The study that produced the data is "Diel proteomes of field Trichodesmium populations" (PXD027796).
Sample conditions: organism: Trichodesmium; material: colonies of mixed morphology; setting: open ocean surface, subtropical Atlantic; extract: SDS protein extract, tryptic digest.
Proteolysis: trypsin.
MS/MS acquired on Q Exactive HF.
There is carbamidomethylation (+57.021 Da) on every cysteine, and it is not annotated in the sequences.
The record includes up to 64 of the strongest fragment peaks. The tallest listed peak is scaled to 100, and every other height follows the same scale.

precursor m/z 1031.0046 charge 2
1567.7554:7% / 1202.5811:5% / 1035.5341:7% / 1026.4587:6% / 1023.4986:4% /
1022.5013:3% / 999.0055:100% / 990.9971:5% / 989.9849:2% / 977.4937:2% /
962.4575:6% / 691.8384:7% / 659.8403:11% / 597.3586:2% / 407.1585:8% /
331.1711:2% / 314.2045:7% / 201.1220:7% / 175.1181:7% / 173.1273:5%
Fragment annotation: no assignments
Shortlist: unassigned